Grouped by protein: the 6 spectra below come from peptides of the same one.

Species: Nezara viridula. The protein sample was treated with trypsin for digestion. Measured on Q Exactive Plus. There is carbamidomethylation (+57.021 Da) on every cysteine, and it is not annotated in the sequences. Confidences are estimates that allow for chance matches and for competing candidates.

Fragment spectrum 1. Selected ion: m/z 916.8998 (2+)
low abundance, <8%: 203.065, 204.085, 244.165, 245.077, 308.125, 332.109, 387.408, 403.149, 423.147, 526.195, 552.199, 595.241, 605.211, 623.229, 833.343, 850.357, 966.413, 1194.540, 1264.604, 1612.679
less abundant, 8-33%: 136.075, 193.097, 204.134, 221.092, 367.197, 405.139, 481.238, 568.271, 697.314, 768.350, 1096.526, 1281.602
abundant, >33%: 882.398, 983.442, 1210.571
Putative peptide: GYSDEANLTNAESNYGK
P(correct): 99%
Ion assignments:
| m/z | ion |
|---|---|
| 204.134 | y2 |
| 367.197 | y3 |
| 481.238 | y4 |
| 568.271 | y5 |
| 697.314 | y6 |
| 768.350 | y7 |
| 882.398 | y8 |
| 983.442 | y9 |
| 1096.526 | y10 |
| 1210.571 | y11 |
| 1281.602 | y12 |
| 221.092 | b2 |
| 308.125 | b3 |
| 423.147 | b4 |
| 623.229 | b6 |
| 850.357 | b8 |
| 966.413 | y9-NH3 |
| 405.139 | b4-H2O |
| 193.097 | a2 |
| 203.065 | int. SD |
| 245.077 | int. DE |
| 332.109 | int. SDE |
| 136.075 | Y immonium |

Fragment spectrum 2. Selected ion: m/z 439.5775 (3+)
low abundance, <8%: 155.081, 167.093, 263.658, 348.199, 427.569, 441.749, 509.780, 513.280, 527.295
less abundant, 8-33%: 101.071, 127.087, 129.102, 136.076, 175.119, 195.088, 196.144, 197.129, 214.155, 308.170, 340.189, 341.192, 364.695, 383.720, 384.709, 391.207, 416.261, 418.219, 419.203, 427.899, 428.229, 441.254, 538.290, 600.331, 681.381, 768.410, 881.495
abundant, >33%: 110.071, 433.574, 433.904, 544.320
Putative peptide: QLGHLSHQQLR
P(correct): 99%
Ion assignments:
| m/z | ion |
|---|---|
| 175.119 | y1 |
| 416.261 | y3 |
| 544.320 | y4 |
| 681.381 | y5 |
| 341.192 | y5(2+) |
| 768.410 | y6 |
| 384.709 | y6(2+) |
| 881.495 | y7 |
| 441.254 | y7(2+) |
| 509.780 | y8(2+) |
| 340.189 | y8(3+) |
| 538.290 | y9(2+) |
| 527.295 | y4-NH3 |
| 418.219 | b4-H2O |
| 419.203 | b4-NH3 |
| 101.071 | a1 |
| 214.155 | a2 |
| 433.574 | precursor-H2O(3+) |
| 433.904 | precursor-NH3(3+) |
| 167.093 | int. GH-CO |
| 195.088 | int. GH |
| 308.170 | int. LGH |
| 110.071 | H immonium |

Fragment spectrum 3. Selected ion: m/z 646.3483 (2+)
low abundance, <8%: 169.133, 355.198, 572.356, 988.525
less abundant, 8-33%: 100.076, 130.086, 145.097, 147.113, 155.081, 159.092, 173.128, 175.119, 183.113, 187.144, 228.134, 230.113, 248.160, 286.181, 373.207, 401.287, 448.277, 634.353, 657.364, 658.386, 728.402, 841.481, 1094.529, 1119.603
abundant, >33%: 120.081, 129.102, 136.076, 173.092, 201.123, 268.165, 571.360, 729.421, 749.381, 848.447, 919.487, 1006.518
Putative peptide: ATLSAVDWSLTK
P(correct): 99%
Ion assignments:
| m/z | ion |
|---|---|
| 147.113 | y1 |
| 248.160 | y2 |
| 448.277 | y4 |
| 634.353 | y5 |
| 749.381 | y6 |
| 848.447 | y7 |
| 919.487 | y8 |
| 1006.518 | y9 |
| 1119.603 | y10 |
| 173.092 | b2 |
| 373.207 | b4 |
| 129.102 | y1-H2O |
| 130.086 | y1-NH3 |
| 155.081 | b2-H2O |
| 268.165 | b3-H2O |
| 355.198 | b4-H2O |
| 145.097 | a2 |
| 173.128 | int. LS-CO |
| 183.113 | int. LS-H2O |
| 201.123 | int. LS |
| 159.092 | W immonium |

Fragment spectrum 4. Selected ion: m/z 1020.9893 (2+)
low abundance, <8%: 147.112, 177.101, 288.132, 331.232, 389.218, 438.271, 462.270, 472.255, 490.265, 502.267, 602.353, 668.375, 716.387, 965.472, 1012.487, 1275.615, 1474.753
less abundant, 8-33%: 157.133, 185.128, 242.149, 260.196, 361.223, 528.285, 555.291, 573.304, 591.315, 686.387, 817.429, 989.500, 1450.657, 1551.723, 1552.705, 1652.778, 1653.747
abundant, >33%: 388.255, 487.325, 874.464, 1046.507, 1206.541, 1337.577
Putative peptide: ALGFTTLMCGDGTNDVGALK
P(correct): 99%
Ion assignments:
| m/z | ion |
|---|---|
| 147.112 | y1 |
| 260.196 | y2 |
| 331.232 | y3 |
| 388.255 | y4 |
| 487.325 | y5 |
| 602.353 | y6 |
| 716.387 | y7 |
| 817.429 | y8 |
| 874.464 | y9 |
| 989.500 | y10 |
| 1046.507 | y11 |
| 1206.541 | y12 |
| 1337.577 | y13 |
| 1450.657 | y14 |
| 1551.723 | y15 |
| 1652.778 | y16 |
| 185.128 | b2 |
| 242.149 | b3 |
| 389.218 | b4 |
| 490.265 | b5 |
| 591.315 | b6 |
| 1653.747 | b16 |
| 472.255 | b5-H2O |
| 573.304 | b6-H2O |
| 686.387 | b7-H2O |
| 157.133 | a2 |
| 361.223 | a4 |
| 462.270 | a5 |
| 1012.487 | precursor-NH3(2+) |

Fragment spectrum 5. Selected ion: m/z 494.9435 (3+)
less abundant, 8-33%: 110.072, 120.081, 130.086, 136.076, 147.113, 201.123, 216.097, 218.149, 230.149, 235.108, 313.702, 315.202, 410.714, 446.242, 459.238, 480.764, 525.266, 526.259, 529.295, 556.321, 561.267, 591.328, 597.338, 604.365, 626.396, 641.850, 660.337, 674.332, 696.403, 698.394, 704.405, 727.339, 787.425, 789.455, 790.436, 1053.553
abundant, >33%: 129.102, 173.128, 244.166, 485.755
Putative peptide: SITKEDIVEHLAK
P(correct): 99%
Ion assignments:
| m/z | ion |
|---|---|
| 147.113 | y1 |
| 218.149 | y2 |
| 597.338 | y5 |
| 696.403 | y6 |
| 1053.553 | y9 |
| 591.328 | y10(2+) |
| 641.850 | y11(2+) |
| 698.394 | y12(2+) |
| 201.123 | b2 |
| 674.332 | b6 |
| 787.425 | b7 |
| 129.102 | y1-H2O |
| 130.086 | y1-NH3 |
| 660.337 | b12-NH3(2+) |
| 173.128 | a2 |
| 230.149 | int. TK |
| 110.072 | H immonium |

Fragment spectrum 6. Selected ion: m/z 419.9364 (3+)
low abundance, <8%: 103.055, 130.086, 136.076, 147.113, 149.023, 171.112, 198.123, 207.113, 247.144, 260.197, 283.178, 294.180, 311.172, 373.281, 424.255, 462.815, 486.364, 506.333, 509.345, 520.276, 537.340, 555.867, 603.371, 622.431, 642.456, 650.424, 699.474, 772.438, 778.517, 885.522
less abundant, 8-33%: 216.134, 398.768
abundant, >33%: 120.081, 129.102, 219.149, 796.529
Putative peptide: FVSKPGGVLILK
P(correct): 99%
Ion assignments:
| m/z | ion |
|---|---|
| 147.113 | y1 |
| 260.197 | y2 |
| 373.281 | y3 |
| 486.364 | y4 |
| 642.456 | y6 |
| 699.474 | y7 |
| 796.529 | y8 |
| 398.768 | y8(2+) |
| 462.815 | y9(2+) |
| 506.333 | y10(2+) |
| 555.867 | y11(2+) |
| 247.144 | b2 |
| 772.438 | b8 |
| 885.522 | b9 |
| 129.102 | y1-H2O |
| 130.086 | y1-NH3 |
| 219.149 | a2 |
| 198.123 | int. SK-H2O |
| 216.134 | int. SK |
| 283.178 | int. KPG |
| 311.172 | int. PGGV |
| 424.255 | int. PGGVL |
| 537.340 | int. PGGVLI |
| 120.081 | F immonium |

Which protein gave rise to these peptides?
Cation-transporting ATPase (NEZAVI_LOCUS261, A0A9P0H1E2).

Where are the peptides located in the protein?
GYSDEANLTNAESNYGK (161-177), ATLSAVDWSLTK (490-501), QLGHLSHQQLR (589-599), FVSKPGGVLILK (660-671), ALGFTTLMCGDGTNDVGALK (747-766), SITKEDIVEHLAK (1180-1192).

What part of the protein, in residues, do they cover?
Out of 1193 residues, 85; that is 7%.